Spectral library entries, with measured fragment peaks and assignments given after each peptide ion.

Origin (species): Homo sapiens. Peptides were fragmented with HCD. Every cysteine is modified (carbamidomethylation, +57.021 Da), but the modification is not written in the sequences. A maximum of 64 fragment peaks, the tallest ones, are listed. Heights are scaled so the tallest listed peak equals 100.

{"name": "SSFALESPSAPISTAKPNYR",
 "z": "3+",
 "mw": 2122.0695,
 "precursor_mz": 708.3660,
 "moz": [120.0815, 129.1026, 157.0977, 157.1343, 167.0820, 173.1291, 175.1197, 183.1500, 185.0926, 185.1292, 191.1184, 201.1237, 211.1447, 215.1398, 219.1135, 235.1087, 238.1196, 243.1354, 254.1142, 256.1299, 286.1181, 288.1354, 304.1303, 306.1456, 307.1412, 322.1408, 325.1523, 343.1624, 357.1558, 365.1445, 375.1684, 393.1777, 417.2231, 436.1839, 437.1786, 454.1947, 461.2429, 468.7514, 488.2511, 506.2611, 549.2803, 554.2817, 573.8195, 609.3381, 652.8533, 677.3751, 701.3808, 701.8823, 744.8973, 748.4099, 779.3423, 800.4142, 809.4179, 811.4200, 849.4594, 865.9638, 866.4626, 892.4348, 901.4705, 922.9097, 936.4926, 1049.5775, 1146.6301, 1304.6996],
 "height": [85, 6, 6, 10, 14, 13, 10, 14, 9, 8, 8, 7, 5, 5, 19, 9, 16, 10, 13, 10, 5, 7, 72, 12, 7, 34, 12, 6, 8, 8, 17, 26, 10, 7, 14, 7, 8, 9, 7, 5, 71, 10, 61, 20, 7, 21, 59, 59, 39, 19, 17, 13, 18, 5, 23, 10, 12, 11, 6, 8, 46, 12, 100, 7],
 "assignment": ["Imm-F", "", "internal-SP-CO", "internal-AL-CO", "internal-SP-H2O", "internal-IS-CO", "y1", "internal-PI-CO", "internal-SP", "internal-AL", "internal-FA-CO", "internal-IS", "internal-PI", "internal-LE-CO", "internal-FA", "internal-SF", "internal-PSA-H2O", "internal-LE", "", "internal-PSA", "", "internal-SFA-H2O", "b3-H2O", "internal-SFA", "", "b3", "", "internal-SPSA", "", "", "b4-H2O", "b4", "", "", "", "", "internal-FALE", "y8++", "b5-H2O", "b5", "y4", "", "y10++", "y11++", "y12++", "y5", "y13++", "y13++ M+1", "y14++", "y6", "", "y15-H2O++", "y15++", "", "y7", "y16++", "y16++ M+1", "", "y17++", "", "y8", "y9", "y10", "y12"]}
Conf.: 99%

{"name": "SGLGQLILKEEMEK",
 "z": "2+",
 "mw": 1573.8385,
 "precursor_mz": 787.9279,
 "moz": [129.1030, 130.0871, 136.0764, 147.1135, 186.0883, 240.1351, 258.1459, 276.1564, 299.1728, 315.1668, 332.1939, 407.1979, 412.2578, 425.2158, 426.1994, 443.2280, 511.2860, 518.2294, 521.2783, 528.3178, 536.2418, 538.2988, 539.2845, 556.3117, 622.3443, 624.3742, 630.8547, 631.3445, 641.4035, 647.2714, 651.3864, 652.3742, 659.3611, 665.2846, 669.3959, 715.9034, 716.4051, 744.4059, 744.9184, 760.3634, 764.4726, 778.9307, 779.4298, 782.4904, 783.4840, 790.3672, 793.3782, 863.6808, 873.4501, 906.4635, 953.4637, 986.5349, 1011.4590, 1013.4582, 1019.5486, 1039.6254, 1132.6320, 1168.6658, 1171.4429, 1243.6722, 1260.6937, 1299.6942, 1317.7191, 1428.7390],
 "height": [30, 14, 12, 32, 12, 16, 42, 20, 19, 19, 17, 28, 8, 14, 16, 30, 15, 11, 7, 16, 23, 16, 22, 38, 14, 11, 9, 8, 9, 15, 13, 11, 64, 41, 27, 20, 24, 13, 7, 10, 7, 26, 37, 14, 7, 11, 61, 6, 9, 100, 6, 8, 8, 8, 94, 11, 67, 27, 6, 6, 14, 17, 32, 16],
 "assignment": ["y1-H2O", "y1-NH3", "", "y1", "internal-GQ", "b3-H2O", "b3", "y2", "internal-LGQ", "b4", "", "y3", "internal-LGQL", "b5-H2O", "b5-NH3", "b5", "", "y4-H2O", "", "a6", "y4", "b6-H2O", "b6-NH3", "b6", "", "", "y10++", "", "a7", "y5-H2O", "b7-H2O", "b7-NH3", "y11++", "y5", "b7", "y12++", "y12++ M+1", "", "", "", "b8-H2O", "precursor-H2O++", "precursor-H2O++ M+1", "", "", "", "y6", "", "", "y7", "", "", "", "", "y8", "b10", "y9", "b11", "", "y10-NH3", "y10", "b12", "y11", "b13"]}
Conf.: 99%

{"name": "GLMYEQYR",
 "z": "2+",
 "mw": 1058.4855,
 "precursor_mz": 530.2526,
 "moz": [116.0713, 120.0814, 129.0666, 129.1029, 131.1183, 136.0765, 143.1188, 148.0763, 157.1342, 158.0936, 169.1345, 171.1137, 173.1294, 175.1053, 175.1199, 181.1342, 185.1293, 201.0881, 201.1244, 206.0936, 209.1291, 222.0958, 225.1236, 229.1376, 240.0992, 242.1519, 249.1245, 257.1331, 258.1095, 261.1601, 265.1199, 267.1175, 277.1209, 289.1556, 293.1153, 295.1122, 296.1620, 302.1553, 313.1888, 315.1684, 321.1576, 338.1840, 403.1630, 421.1754, 424.1549, 431.2050, 432.1918, 448.2324, 449.2195, 466.2437, 577.2762, 578.2658, 595.2869, 658.4008, 729.4395, 740.3377, 741.3241, 758.3508, 768.3273, 830.4886, 872.3688, 889.3917, 960.5341, 1089.5815],
 "height": [1, 4, 1, 5, 3, 12, 51, 1, 3, 5, 3, 13, 2, 1, 23, 3, 3, 2, 2, 3, 3, 8, 1, 3, 1, 4, 4, 13, 1, 1, 5, 30, 4, 1, 5, 4, 1, 4, 1, 4, 6, 10, 1, 3, 2, 3, 1, 4, 4, 29, 9, 3, 62, 1, 3, 1, 5, 100, 1, 3, 1, 46, 2, 2],
 "assignment": ["", "", "", "", "", "Imm-Y", "a2", "", "", "y1-NH3", "", "b2", "", "", "y1", "", "", "", "", "", "", "", "", "", "internal-EQ-H2O", "", "", "", "internal-EQ", "", "internal-YE-CO", "internal-MY-CO", "", "", "internal-YE", "internal-MY", "", "b3", "", "", "y2-NH3", "y2", "internal-YEQ-H2O", "internal-YEQ", "internal-MYE", "", "", "y3-H2O", "y3-NH3", "y3", "y4-H2O", "y4-NH3", "y4", "", "", "y5-H2O", "y5-NH3", "y5", "", "", "y6-NH3", "y6", "", ""]}
Conf.: 99%

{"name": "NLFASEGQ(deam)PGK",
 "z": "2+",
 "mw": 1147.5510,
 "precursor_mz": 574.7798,
 "moz": [110.0711, 120.0806, 129.1020, 130.0860, 136.0754, 138.0910, 141.1019, 147.1125, 155.0813, 155.1175, 173.0918, 173.1281, 175.1185, 183.1124, 186.1234, 187.1436, 191.1174, 193.0967, 200.1389, 201.1230, 204.1338, 215.1386, 217.0814, 219.1122, 228.1338, 229.1175, 233.1643, 243.1334, 249.0979, 260.1962, 270.1075, 274.1028, 283.1760, 301.1864, 314.1705, 316.1649, 330.1803, 340.1648, 357.1903, 358.1751, 375.2020, 385.1349, 403.1443, 412.2183, 417.1752, 430.2283, 469.2397, 474.1789, 487.2498, 522.7535, 598.2830, 603.2385, 616.2921, 621.2495, 685.3140, 703.3248, 756.3506, 773.3780, 774.3619, 780.3987, 862.4107, 903.4210, 921.4310, 1044.4978],
 "height": [9, 35, 10, 6, 4, 2, 3, 13, 2, 9, 2, 2, 5, 16, 3, 2, 4, 9, 90, 5, 10, 2, 3, 3, 24, 2, 3, 3, 2, 3, 2, 2, 7, 100, 3, 5, 1, 5, 2, 3, 16, 2, 2, 5, 2, 2, 1, 2, 10, 2, 2, 3, 5, 3, 2, 20, 2, 1, 26, 10, 2, 2, 30, 4],
 "assignment": ["", "Imm-F", "y1-H2O", "y1-NH3", "", "", "", "y1", "internal-PG", "", "", "", "", "", "y2-H2O", "", "internal-FA-CO", "", "a2", "", "y2", "", "internal-SE", "internal-FA", "b2", "", "", "", "", "", "", "internal-SEG", "y3-H2O", "y3", "", "", "", "", "b3-H2O", "b3-NH3", "b3", "", "internal-SEGQ(deam)", "y4-H2O", "", "y4", "", "", "y5", "", "y6-H2O", "", "y6", "", "y7-H2O", "y7", "y8-H2O", "", "y8", "", "", "y9-H2O", "y9", ""]}
Conf.: 99%

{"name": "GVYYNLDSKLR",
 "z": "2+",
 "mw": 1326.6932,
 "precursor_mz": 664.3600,
 "moz": [120.0825, 129.1041, 136.0774, 157.0991, 175.1209, 241.6782, 249.1274, 268.4490, 273.0314, 275.1423, 288.2050, 299.1429, 305.9955, 320.1657, 327.1385, 337.0255, 354.1782, 361.2494, 423.2509, 503.3349, 504.7834, 586.3155, 618.3687, 637.3160, 658.4160, 731.4495, 787.2349, 821.9160, 828.4656, 845.4936, 983.1064, 991.5516, 1008.5599, 1171.6155],
 "height": [10, 26, 100, 7, 19, 3, 4, 3, 3, 9, 5, 26, 7, 30, 4, 7, 3, 4, 6, 26, 24, 38, 27, 5, 17, 27, 4, 5, 18, 79, 5, 6, 44, 28],
 "assignment": ["", "a2", "Imm-Y", "b2", "y1", "", "", "", "", "", "y2", "internal-YY-CO", "", "b3", "internal-YY", "", "", "", "y7++", "y4", "y8++", "y9++", "y5", "", "", "y6", "", "", "y7-NH3", "y7", "", "", "y8", "y9"]}
Conf.: 99%